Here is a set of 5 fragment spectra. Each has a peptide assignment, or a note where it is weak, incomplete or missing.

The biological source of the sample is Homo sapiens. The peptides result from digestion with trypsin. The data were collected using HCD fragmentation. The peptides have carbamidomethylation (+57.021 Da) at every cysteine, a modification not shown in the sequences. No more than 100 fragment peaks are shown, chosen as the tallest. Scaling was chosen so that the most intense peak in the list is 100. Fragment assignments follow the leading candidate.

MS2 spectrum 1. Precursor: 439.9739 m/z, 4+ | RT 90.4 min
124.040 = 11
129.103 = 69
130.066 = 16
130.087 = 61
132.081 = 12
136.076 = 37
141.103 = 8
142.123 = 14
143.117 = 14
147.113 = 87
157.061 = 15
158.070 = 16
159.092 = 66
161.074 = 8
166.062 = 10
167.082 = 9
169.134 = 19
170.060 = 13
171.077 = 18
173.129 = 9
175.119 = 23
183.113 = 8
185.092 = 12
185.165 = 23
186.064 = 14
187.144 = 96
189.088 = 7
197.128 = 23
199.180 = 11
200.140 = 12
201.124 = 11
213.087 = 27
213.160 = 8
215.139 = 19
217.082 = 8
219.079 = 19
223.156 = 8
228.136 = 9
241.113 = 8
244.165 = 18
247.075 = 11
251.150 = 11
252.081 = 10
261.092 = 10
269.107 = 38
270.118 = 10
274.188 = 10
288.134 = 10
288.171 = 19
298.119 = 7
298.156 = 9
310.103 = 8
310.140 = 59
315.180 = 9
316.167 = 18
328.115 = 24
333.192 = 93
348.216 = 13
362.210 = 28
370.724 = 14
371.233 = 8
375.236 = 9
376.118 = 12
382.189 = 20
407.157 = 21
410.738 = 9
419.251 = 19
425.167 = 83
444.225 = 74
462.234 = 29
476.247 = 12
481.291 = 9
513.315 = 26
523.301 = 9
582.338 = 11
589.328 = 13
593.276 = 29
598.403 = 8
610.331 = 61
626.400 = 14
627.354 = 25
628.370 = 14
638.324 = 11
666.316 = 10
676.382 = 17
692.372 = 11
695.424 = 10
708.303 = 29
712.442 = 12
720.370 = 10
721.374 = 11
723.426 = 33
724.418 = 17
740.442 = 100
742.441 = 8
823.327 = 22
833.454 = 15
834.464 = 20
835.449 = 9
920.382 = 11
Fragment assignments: y1 = 147.113, y2 = 333.192, y3 = 462.234, y4 = 593.276, y5 = 708.303, y6 = 823.327, y7 = 920.382, b4 = 513.315, b5 = 626.400, b6 = 740.442, b6^2 = 370.724, b7^2 = 419.251, y1-18 = 129.103, y1-17 = 130.087, y2-18 = 315.180, y2-17 = 316.167, y3-18 = 444.225, y4-18^2 = 288.134, b6-17^2 = 362.210, b7-17^2 = 410.738, a5 = 598.403, a6 = 712.442, int(PPD) = 310.140, int(PDD) = 328.115, int(DME) = 376.118, int(PPDD) = 425.167, W immonium = 159.092
Putative peptide: RKVEINPPDDMEWK
P(correct): 0.99

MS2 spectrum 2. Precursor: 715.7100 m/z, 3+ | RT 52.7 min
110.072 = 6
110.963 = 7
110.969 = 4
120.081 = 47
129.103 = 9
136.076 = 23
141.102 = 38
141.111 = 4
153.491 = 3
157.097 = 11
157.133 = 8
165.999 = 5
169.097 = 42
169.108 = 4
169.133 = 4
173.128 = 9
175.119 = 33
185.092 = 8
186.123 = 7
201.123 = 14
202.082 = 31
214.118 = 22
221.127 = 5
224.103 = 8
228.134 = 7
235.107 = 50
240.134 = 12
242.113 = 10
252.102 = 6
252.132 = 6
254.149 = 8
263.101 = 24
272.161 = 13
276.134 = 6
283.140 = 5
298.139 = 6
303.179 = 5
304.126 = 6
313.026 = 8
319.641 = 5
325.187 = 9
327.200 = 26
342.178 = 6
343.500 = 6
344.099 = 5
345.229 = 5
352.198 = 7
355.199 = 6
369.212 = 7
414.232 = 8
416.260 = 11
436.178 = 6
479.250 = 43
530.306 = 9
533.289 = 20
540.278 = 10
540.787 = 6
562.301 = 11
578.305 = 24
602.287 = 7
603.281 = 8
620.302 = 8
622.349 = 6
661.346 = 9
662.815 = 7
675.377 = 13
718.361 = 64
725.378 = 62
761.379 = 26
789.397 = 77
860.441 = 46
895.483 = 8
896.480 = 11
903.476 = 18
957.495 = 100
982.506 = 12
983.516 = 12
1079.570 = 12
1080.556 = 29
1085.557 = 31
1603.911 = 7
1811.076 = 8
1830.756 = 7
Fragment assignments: y1 = 175.119, y3 = 345.229, y4 = 416.260, y5 = 530.306, y6 = 661.346, y7 = 718.361, y8 = 789.397, y9 = 860.441, y10 = 957.495, y10^2 = 479.250, y12 = 1085.557, b2 = 202.082, b4 = 436.178, b6 = 620.302, b6-18 = 602.287, b6-17 = 603.281, int(VGA) = 228.134, int(APA) = 240.134, int(SLA-18) = 254.149, int(SLA) = 272.161, int(VGAP) = 325.187, F immonium = 120.081
Putative peptide: SNFSLAILN(deam)VGAPAAGMNAAVR
P(correct): 0.90
Next best: SNFSLAILNVGAPAAGMNAAVR selected as M+1, 0.10

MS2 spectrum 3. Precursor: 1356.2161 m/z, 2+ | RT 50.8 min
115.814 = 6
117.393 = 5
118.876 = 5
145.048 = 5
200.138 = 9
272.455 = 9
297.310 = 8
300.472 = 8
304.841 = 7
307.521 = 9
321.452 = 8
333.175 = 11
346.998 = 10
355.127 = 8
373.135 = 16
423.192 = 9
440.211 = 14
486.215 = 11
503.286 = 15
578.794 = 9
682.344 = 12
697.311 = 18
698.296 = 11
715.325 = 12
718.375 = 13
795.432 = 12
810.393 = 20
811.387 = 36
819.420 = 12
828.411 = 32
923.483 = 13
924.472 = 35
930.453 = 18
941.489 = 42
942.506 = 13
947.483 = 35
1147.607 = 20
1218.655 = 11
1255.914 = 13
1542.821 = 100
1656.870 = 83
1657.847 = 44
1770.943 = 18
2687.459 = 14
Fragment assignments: y3 = 333.175, y5 = 503.286, y7 = 718.375, y8 = 819.420, y9 = 947.483, y11 = 1147.607, y12 = 1218.655, y15 = 1542.821, y16 = 1657.847, y17 = 1770.943, y18^2 = 942.506, b3 = 373.135, b4 = 486.215, b6 = 715.325, b7 = 828.411, b8 = 941.489, y9-17 = 930.453, b3-18 = 355.127, b6-18 = 697.311, b6-17 = 698.296, b7-18 = 810.393, b7-17 = 811.387, b8-18 = 923.483, b8-17 = 924.472
Putative peptide: EENIQTLLIN(deam)PNIATVQTSQGLADK
P(correct): 0.98

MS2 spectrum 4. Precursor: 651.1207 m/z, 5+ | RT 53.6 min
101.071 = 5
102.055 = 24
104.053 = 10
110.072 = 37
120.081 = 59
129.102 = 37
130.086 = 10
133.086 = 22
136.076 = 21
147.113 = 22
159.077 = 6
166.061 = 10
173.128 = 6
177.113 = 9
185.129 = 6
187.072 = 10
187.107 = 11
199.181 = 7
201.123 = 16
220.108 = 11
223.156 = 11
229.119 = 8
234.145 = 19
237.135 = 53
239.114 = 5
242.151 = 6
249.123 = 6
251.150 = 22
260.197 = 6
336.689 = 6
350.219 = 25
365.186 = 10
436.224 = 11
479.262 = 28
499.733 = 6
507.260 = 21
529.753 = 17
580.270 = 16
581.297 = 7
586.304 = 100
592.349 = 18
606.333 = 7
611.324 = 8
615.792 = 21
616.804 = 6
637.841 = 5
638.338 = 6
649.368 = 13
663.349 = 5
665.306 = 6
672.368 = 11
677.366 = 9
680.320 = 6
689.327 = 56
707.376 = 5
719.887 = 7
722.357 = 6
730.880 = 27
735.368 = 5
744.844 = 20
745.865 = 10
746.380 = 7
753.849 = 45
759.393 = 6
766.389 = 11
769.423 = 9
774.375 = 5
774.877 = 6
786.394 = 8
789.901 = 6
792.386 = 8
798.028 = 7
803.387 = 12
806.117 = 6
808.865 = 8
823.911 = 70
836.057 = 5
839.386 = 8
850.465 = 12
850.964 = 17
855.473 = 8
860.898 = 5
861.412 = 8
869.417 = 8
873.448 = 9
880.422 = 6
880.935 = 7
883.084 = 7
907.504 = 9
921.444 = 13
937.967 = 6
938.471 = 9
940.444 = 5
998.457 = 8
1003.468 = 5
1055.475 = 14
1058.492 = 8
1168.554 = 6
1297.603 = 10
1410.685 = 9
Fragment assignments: y1 = 147.113, y2 = 234.145, y3 = 365.186, y4 = 436.224, y5 = 507.260, y6 = 606.333, y7 = 677.366, y8 = 792.386, y9 = 921.444, y10 = 1058.492, y10^2 = 529.753, y11^2 = 580.270, y12^2 = 615.792, y13^2 = 689.327, y14^2 = 753.849, y15^2 = 803.387, y16^2 = 860.898, y24^3 = 836.057, b2 = 237.135, b3 = 350.219, b4 = 479.262, b5 = 592.349, b6 = 649.368, b12^2 = 637.841, b14^2 = 730.880, b15^2 = 766.389, b16^2 = 823.911, b17^2 = 873.448, b18^2 = 937.967, y1-18 = 129.102, y1-17 = 130.086, y8-18 = 774.375, y13-18^2 = 680.320, y14-18^2 = 744.844, int(TG) = 159.077, int(VT-28) = 173.128, int(GE) = 187.072, int(VT) = 201.123, int(HI-28) = 223.156, int(VE) = 229.119, int(TH) = 239.114, int(AVA) = 242.151, int(HI) = 251.150, E immonium = 102.055, M immonium = 104.053, H immonium = 110.072, F immonium = 120.081, b12^2+i = 638.338, b18^2+i = 938.471
Putative peptide: VHIEIGPDGRVTGEADVEFATHEDAVAAMSK
P(correct): 0.95

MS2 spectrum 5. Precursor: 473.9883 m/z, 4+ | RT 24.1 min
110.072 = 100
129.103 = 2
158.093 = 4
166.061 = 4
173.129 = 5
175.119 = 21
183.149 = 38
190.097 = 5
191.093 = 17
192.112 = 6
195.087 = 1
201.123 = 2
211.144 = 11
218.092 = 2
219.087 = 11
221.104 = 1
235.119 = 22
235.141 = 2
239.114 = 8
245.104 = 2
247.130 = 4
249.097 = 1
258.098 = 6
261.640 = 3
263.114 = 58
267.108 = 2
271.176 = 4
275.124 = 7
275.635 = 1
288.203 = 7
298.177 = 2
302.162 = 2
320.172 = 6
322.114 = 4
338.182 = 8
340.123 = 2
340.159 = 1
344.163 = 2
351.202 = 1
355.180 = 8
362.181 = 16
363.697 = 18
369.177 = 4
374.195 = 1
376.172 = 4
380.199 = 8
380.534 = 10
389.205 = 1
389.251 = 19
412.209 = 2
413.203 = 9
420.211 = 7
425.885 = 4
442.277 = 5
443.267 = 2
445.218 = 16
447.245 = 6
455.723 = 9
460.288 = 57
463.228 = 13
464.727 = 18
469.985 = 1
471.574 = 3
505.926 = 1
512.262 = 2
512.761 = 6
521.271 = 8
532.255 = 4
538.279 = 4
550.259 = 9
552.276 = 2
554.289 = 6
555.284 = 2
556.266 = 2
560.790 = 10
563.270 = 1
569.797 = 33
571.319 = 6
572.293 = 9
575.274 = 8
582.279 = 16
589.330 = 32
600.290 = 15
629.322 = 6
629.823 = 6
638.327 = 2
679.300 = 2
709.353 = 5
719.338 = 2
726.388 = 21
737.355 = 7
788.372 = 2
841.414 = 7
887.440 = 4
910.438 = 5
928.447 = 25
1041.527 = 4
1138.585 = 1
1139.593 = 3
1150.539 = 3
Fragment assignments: y1 = 175.119, y2 = 288.203, y3 = 389.251, y4 = 460.288, y5 = 589.330, y6 = 726.388, y6^2 = 363.697, y7 = 841.414, y8 = 928.447, y8^2 = 464.727, y9 = 1041.527, y9^2 = 521.271, y10 = 1138.585, y10^2 = 569.797, y11^2 = 638.327, y11^3 = 425.885, y12^3 = 471.574, y14^3 = 538.279, y1-17 = 158.093, y2-17 = 271.176, y4-18 = 442.277, y5-18 = 571.319, y7-18^2 = 412.209, y8-18 = 910.438, y8-18^2 = 455.723, y9-18^2 = 512.262, y9-17^2 = 512.761, y10-18^2 = 560.790, y11-18^2 = 629.322, b2-18 = 263.114, b3-18 = 362.181, b4-18 = 463.228, b5-18 = 600.290, b6-18^2 = 369.177, b10-18^2 = 575.274, int(VT-28) = 173.129, int(PL-28) = 183.149, int(VT) = 201.123, int(PL) = 211.144, int(TH-18) = 221.104, int(HP) = 235.119, int(TH) = 239.114, int(HH-28) = 247.130, int(HE-18) = 249.097, int(HE) = 267.108, int(HH) = 275.124, int(PLS) = 298.177, int(HVT-18) = 320.172, int(SDH-18) = 322.114, int(HVT) = 338.182, int(SDH) = 340.123, int(THH) = 376.172, int(PLSD) = 413.203, int(PLSDH) = 550.259, int(PLSDHE) = 679.300, H immonium = 110.072, y11-18^2+i = 629.823
Putative peptide: (ac)-THVTHHPLSDHEATLR
P(correct): 0.50
Next best: (ac)-THVTHHPISDHEATLR, 0.50